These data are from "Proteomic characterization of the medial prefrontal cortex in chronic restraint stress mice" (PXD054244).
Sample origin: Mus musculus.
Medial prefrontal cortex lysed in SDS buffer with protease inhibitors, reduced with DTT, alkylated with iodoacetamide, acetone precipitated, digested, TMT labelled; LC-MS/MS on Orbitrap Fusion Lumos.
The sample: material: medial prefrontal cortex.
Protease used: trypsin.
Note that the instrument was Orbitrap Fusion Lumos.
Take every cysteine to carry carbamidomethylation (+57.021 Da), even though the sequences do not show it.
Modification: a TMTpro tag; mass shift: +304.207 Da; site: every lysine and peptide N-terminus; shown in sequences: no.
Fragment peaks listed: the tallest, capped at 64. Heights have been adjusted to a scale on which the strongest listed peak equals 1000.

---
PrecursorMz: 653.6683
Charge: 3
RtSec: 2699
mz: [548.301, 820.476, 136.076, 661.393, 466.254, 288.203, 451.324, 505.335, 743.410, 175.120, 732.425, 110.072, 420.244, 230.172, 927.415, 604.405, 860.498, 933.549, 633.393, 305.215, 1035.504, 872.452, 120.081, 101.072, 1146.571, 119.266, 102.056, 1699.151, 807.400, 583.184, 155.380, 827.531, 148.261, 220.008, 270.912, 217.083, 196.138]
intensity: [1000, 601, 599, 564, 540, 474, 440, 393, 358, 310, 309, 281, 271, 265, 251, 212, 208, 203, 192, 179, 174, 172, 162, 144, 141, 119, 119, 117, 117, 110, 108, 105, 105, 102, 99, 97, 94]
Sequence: DQLAQYESGLM(ox)DLR
Confidence: high
Next best: none
Modifications: oxidation on M11
Formula: C77[13C]7H136N20[15N]2O29S
Calculated monoisotopic mass: 1957.9740 Da
Error: +4.6 ppm
Explained intensity: 49%
Cleavages seen: 7 of 13
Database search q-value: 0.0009
Order not shown by the fragments: Q5-E7, S8-D12
Matched peaks: imm(Q) (101.072); imm(E) (102.056); imm(Y) (136.076); y1 (175.120); y2 (288.203); intact tag (305.215); b1 (420.244); b2 (548.301); a3 (633.393); b3 (661.393); b4 (732.425); y7-CH4SO (743.410); y7 (807.400); y8-CH4SO (872.452)